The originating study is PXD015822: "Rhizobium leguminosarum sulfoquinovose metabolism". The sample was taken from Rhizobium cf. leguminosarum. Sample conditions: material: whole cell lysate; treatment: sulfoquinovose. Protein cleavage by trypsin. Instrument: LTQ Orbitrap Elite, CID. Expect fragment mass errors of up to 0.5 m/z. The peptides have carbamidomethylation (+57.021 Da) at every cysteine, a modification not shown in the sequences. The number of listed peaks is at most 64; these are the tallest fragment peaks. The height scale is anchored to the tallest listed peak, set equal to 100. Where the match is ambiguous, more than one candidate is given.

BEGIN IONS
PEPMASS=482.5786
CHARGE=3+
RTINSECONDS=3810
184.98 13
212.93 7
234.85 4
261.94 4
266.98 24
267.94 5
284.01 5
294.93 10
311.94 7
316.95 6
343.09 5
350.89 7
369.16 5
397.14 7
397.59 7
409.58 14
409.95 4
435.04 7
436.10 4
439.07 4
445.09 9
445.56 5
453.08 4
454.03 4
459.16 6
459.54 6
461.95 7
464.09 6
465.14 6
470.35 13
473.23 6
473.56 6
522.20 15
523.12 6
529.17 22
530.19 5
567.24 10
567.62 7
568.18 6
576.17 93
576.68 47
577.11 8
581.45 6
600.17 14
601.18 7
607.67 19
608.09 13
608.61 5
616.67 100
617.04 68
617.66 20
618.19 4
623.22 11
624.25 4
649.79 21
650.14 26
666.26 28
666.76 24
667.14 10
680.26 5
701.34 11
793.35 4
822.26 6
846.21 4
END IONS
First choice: FFWHDLAGEPVK
Reliability: 0.99
PTMs: none; Formula: C71H96N16O17; Monoisotopic mass: 1444.7139 Da; Precursor error: +0.0 ppm; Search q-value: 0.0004; Observed mass: 1444.714 Da; Stretches of unproven order: W3-L6, G8-E9, P10-K12
Labelled peaks: 343.09 (y3), 529.17 (y5), 576.17 (y10 2+), 649.79 (y11 2+), 294.93 (b2), 846.21 (b6), 459.16 (b7 2+), 567.24 (y10-H2O 2+), 266.98 (a2), 453.08 (a3), 600.17 (y6 or b4-H2O), 530.19 (y5 iso1)